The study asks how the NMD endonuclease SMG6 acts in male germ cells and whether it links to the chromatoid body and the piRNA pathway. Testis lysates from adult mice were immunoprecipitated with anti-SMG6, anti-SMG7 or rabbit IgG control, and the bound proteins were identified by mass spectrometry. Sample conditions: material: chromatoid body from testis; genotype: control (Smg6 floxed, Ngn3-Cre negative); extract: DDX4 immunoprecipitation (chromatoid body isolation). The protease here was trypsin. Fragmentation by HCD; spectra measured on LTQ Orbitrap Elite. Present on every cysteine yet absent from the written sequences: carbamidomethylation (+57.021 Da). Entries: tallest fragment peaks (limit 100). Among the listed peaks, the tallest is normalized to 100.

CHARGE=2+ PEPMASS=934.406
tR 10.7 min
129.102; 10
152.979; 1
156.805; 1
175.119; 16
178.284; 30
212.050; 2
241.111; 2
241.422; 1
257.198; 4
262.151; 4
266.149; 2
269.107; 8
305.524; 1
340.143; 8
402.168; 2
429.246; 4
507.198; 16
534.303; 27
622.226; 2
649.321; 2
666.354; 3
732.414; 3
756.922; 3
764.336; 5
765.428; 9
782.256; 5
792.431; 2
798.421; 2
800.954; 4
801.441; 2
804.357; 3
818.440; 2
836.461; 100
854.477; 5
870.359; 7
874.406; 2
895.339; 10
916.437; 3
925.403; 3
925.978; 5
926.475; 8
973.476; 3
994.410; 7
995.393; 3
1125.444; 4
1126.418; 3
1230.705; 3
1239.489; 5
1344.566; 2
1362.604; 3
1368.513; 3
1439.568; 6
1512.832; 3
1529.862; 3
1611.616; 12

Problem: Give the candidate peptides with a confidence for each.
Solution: KKGDAENMVLCDGCDR, high, 99%

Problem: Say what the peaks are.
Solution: y1+ at 175.12, b2+ at 257.20, b4+ at 429.25, y4+ at 507.20, y5+ at 622.23, y6+ at 782.26, y15++ at 870.36, b8+ at 874.41, y7+ at 895.34, parent-H2O++ at 925.40, b9+ at 973.48, y8+ at 994.41, y9+ at 1125.44, y10+ at 1239.49, y12+ at 1439.57, y14+ at 1611.62

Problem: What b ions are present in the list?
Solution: b2, b4, b8 and b9.

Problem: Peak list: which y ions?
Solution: y1, y4, y5, y6, y7, y8, y9, y10, y12, y14 and y15.

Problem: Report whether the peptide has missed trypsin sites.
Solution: 2, located after K1 and K2.